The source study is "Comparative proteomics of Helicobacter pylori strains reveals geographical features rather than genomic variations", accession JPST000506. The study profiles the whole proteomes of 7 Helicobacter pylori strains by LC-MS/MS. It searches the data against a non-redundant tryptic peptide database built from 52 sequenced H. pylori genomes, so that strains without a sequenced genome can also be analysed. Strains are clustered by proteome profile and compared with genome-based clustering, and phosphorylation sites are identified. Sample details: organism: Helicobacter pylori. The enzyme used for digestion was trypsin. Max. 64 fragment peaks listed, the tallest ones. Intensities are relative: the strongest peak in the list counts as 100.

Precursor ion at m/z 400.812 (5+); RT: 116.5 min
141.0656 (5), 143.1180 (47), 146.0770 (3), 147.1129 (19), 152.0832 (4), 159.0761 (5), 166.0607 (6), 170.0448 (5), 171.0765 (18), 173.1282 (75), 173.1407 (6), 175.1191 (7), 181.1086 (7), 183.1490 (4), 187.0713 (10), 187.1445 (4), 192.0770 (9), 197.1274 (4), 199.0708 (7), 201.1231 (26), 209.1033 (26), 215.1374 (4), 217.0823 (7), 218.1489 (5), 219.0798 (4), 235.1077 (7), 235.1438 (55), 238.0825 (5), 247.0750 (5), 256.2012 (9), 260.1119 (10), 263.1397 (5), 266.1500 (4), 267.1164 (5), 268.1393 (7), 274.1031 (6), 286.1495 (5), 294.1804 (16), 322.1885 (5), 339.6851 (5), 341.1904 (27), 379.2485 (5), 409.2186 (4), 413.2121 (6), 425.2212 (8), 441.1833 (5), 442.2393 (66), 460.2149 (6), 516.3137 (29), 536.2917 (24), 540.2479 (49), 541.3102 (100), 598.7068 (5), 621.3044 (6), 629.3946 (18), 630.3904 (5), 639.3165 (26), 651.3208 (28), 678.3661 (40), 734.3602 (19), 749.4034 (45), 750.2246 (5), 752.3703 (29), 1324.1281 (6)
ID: ERLHDTIGESLAHVTH[Carbamidomethyl]K, probability 90%
PTMs: carbamidomethylation on H16
Calculated mass: 1999.0235 Da
Explained intensity: 60%
Source protein: Catalase (katA, P77872)
Measured neutral mass: 1999.024 Da
Order not shown by the fragments: E1-R2, L3-H4, I7-L11
Annotation:
  147.11 y1 +K
  341.19 y2 +H[Carbamidomethyl]
  442.24 y3 +T
  541.31 y4 +V
  181.11 y4+++
  678.37 y5 +H
  339.69 y5++
  749.40 y6 +A
  286.15 b2 +ER
  536.29 b4 +LH
  651.32 b5 +D
  752.37 b6 +T
  425.22 y3-NH3
  268.14 b2-H2O
  734.36 b6-H2O
  159.08 internal GE-CO
  173.13 internal SL-CO
  187.07 internal GE
  187.14 internal TI-CO
  197.13 internal TI-H2O
  199.07 internal DT-H2O
  201.12 internal SL
  209.10 internal AH
  215.14 internal TI
  217.08 internal DT
  274.10 internal GES
  322.19 internal LAH
  409.22 internal SLAH